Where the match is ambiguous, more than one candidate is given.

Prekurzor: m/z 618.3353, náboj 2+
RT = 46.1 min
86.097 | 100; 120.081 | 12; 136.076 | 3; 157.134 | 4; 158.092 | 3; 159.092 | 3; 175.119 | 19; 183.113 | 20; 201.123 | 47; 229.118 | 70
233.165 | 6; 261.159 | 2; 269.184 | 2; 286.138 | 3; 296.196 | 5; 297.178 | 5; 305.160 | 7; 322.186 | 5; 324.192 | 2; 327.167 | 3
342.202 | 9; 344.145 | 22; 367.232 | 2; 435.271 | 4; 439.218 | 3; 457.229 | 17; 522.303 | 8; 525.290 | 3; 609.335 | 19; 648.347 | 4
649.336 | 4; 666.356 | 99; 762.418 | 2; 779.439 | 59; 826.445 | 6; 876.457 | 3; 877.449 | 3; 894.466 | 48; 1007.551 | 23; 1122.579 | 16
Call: LDLDLGSSLFR
Estimated probability: 99%
PTMs: none | Elemental formula: C55H90N14O18 | Calculated mass: 1234.6558 Da | Backbone bonds with an ion: 10 of 10 | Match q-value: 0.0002 | Neutral mass: 1234.656 Da
Assigned peaks: 86.097 imm. L/I; 120.081 imm. F; 158.092 y1-NH3; 175.119 y1; 201.123 a2; 229.118 b2; 233.165 internal LF-CO; 261.159 internal LF; 286.138 internal DLG; 305.160 y2-NH3; 322.186 y2; 324.192 b3-H2O; 342.202 b3; 344.145 internal DLD; 435.271 y3; 439.218 b4-H2O; 457.229 b4; 522.303 y4; 609.335 y5; 648.347 y6-H2O; 649.336 y6-NH3; 666.356 y6; 762.418 y7-NH3; 779.439 y7; 876.457 y8-H2O; 877.449 y8-NH3; 894.466 y8; 1007.551 y9; 1122.579 y10

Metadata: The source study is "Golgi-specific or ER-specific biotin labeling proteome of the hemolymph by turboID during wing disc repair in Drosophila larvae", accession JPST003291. Sample organism: Drosophila melanogaster. Sample conditions: material: larval hemolymph; genotype: fat body Mgat2-V5-TurboID (Golgi-targeted); treatment: wing disc ablation. For digestion, trypsin was used. Fragmentation by HCD; spectra measured on Q Exactive.